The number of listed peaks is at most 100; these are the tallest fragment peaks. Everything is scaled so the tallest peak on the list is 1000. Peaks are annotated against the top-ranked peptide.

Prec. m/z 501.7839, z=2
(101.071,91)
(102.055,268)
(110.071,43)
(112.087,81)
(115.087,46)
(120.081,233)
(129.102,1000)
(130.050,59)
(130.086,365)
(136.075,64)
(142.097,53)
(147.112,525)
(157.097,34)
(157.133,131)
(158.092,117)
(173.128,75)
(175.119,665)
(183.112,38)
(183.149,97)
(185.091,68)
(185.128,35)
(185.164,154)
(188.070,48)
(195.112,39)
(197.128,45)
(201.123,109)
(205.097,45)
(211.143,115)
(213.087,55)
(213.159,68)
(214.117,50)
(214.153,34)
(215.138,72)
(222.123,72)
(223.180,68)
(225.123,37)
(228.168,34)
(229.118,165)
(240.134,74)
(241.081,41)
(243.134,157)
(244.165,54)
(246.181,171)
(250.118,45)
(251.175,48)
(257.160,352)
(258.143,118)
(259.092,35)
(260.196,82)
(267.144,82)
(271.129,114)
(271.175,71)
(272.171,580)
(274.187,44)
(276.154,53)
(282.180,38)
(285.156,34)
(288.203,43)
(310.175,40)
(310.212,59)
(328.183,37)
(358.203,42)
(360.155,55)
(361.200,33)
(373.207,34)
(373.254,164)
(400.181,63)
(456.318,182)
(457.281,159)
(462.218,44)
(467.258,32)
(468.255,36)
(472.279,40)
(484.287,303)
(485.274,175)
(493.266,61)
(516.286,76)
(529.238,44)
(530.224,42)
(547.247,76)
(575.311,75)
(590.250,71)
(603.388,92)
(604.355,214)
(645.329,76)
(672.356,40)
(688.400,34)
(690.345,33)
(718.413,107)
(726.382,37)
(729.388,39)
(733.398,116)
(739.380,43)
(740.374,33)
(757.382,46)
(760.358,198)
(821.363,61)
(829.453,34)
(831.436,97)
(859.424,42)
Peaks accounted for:
y1+ 147.112
y2+ 246.181
y4+ 456.318
y5+ 603.388
y6+ 718.413
b1+ 157.097
b2+ 285.156
b3+ 400.181
b4+ 547.247
b6+ 757.382
y1-NH3+ 130.086
y7-NH3+ 829.453
b2-H2O+ 267.144
b4-H2O+ 529.238
b4-NH3+ 530.224
b6-H2O+ 739.380
a1+ 129.102
a2+ 257.160
a6+ 729.388
prec-NH3++ 493.266
internal-PLV 310.212
internal-DFP 360.155
internal-FPLV 457.281
imm(Q) 101.071
imm(F) 120.081
Possible sequences:
1) (fo)-KQDFPLVK - 90%
Mods: formylation on the N-terminus; Calculated monoisotopic mass: 1001.5546 Da; Intensity explained: 37%; Backbone bonds with an ion: 6 of 7; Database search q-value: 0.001; Order taken from the database: P5-L6

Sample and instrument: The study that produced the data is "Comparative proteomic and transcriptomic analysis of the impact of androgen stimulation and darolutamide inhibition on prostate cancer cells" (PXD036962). The sample originates from Homo sapiens. Sample details: strain: VCaP; material: prostate cancer cell line. Digestion enzyme: trypsin. Instrument: Q Exactive Plus, HCD.